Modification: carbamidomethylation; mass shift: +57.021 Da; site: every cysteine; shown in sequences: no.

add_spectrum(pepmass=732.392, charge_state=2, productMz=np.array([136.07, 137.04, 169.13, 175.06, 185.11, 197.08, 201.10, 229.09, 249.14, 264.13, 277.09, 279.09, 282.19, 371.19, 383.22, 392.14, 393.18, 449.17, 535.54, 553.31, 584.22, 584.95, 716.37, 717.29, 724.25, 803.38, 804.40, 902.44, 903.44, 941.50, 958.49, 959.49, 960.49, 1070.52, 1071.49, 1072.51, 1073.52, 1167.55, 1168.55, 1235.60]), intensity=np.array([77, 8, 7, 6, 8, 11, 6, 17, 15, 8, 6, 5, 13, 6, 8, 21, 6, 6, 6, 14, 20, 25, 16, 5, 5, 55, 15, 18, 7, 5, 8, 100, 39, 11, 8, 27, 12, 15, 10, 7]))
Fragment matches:
m/z 185.11: y1
m/z 282.19: y2
m/z 383.22: y3
m/z 553.31: y5
m/z 716.37: y6
m/z 803.38: y7
m/z 902.44: y8
m/z 959.49: y9
m/z 1072.51: y10
m/z 1235.60: y11
m/z 229.09: b2
m/z 392.14: b3
m/z 264.13: y2-H2O
m/z 941.50: y9-H2O
m/z 201.10: a2
m/z 136.07: immonium Y
m/z 393.18: b3 isotope
m/z 717.29: y6 isotope
m/z 804.40: y7 isotope
m/z 903.44: y8 isotope
m/z 960.49: y9 isotope
m/z 1073.52: y10 isotope
Match: LDYLGVSYGLTPR(+10.01)
Certainty: 99%
PTMs: a heavy SILAC label on R13
Calculated monoisotopic mass: 1462.7695 Da
Intensity explained: 73%
Cleavages seen: 10 of 12
Protein: RNA cytidine acetyltransferase (NAT10, Q9H0A0)
Protein positions: 706-718
Observed mass: 1462.769 Da

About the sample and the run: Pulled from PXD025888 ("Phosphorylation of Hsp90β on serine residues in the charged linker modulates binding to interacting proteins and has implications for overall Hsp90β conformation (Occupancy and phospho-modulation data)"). The biological source of the sample is Homo sapiens. Acquisition instrument: Orbitrap Fusion. MS2 resolution: low (0.5 m/z tolerance).